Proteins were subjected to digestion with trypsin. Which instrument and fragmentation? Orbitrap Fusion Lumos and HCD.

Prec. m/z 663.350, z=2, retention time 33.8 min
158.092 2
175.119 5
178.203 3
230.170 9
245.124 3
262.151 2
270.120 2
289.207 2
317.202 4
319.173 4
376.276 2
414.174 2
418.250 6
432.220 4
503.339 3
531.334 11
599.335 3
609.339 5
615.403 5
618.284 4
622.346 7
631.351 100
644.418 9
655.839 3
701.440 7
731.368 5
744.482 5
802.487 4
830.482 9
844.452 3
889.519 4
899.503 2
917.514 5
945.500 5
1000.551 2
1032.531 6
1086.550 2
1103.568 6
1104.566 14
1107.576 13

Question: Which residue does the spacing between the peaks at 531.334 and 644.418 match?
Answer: A gap of 113.084 fits leucine or isoleucine (L/I), residue mass 113.084.

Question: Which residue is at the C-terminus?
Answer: Arginine [R].

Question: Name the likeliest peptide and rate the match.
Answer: (+229.16)-STIIGESM(+15.99)SR, probability 99%

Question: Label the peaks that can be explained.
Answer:
158.092: y1-NH3
175.119: y1
230.170: whole tag
245.124: y2-NH3
262.151: y2
289.207: a1
317.202: b1
418.250: b2
432.220: y4-CH4SO
503.339: a3
531.334: b3
618.284: y6-CH4SO
631.351: p-CH4SO++
644.418: b4
701.440: b5
731.368: y7-CH4SO
802.487: a6
830.482: b6
844.452: y8-CH4SO
889.519: a7
899.503: b7-H2O
917.514: b7
945.500: y9-CH4SO
1000.551: b8-CH4SO

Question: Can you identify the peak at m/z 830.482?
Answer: The peak at m/z 830.482 is b6: the first 6 residues (STIIGE), charge 1+.

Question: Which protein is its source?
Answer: Arginine--tRNA ligase, cytoplasmic (Rars1, Q9D0I9), residues 214 to 223.

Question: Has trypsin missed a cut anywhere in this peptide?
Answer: None were missed.

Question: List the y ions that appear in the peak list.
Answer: y1 and y2.